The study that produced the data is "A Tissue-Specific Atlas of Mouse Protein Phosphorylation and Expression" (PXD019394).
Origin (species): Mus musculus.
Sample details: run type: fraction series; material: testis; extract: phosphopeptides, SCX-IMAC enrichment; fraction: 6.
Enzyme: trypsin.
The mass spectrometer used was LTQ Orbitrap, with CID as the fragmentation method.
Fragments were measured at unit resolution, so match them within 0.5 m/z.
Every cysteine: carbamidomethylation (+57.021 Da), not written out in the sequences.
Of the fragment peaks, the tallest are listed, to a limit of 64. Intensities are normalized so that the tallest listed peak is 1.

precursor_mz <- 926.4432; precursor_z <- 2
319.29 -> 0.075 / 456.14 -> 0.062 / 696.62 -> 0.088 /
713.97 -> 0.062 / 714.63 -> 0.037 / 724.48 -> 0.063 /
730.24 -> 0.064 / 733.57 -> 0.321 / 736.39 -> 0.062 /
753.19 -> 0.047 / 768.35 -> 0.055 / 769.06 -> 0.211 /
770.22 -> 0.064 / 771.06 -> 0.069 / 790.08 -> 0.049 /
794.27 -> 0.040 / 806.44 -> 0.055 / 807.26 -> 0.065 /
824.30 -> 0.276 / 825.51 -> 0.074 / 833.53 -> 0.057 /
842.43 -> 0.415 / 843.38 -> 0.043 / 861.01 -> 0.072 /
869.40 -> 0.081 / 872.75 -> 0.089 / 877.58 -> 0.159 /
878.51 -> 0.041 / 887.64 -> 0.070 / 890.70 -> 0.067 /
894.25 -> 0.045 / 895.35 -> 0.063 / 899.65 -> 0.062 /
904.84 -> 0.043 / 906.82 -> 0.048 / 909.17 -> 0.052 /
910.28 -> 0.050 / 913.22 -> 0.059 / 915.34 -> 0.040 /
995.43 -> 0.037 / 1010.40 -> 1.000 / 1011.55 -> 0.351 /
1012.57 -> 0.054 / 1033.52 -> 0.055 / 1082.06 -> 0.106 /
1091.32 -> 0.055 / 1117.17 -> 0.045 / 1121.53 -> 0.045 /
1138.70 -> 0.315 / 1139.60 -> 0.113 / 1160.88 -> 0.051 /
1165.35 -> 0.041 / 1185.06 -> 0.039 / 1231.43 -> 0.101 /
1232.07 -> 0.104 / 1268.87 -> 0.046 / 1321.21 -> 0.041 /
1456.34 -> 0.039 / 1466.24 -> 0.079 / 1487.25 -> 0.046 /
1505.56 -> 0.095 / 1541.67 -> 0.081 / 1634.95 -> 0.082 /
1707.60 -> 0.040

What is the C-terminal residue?
Lysine, written K.

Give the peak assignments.
y10 1010.40; y12 +GA 1138.70; y15++ +PTE 733.57; y16++ +A 769.06; y17++ +E 833.53; b9 842.43; b16 1505.56; b17 +E 1634.95; b9-H2O 824.30; a5 456.14; b9 M+1 843.38; y10 M+1 1011.55; y12 M+1 1139.60

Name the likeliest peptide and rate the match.
* GEEAPTEGAPPEGALVEAK - 90%

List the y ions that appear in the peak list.
y10, y12, y15, y16 and y17.

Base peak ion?
Ion y10 is the peak at m/z 1010.40: the last 10 residues (PPEGALVEAK), charge 1+.

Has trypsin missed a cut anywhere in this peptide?
No, none.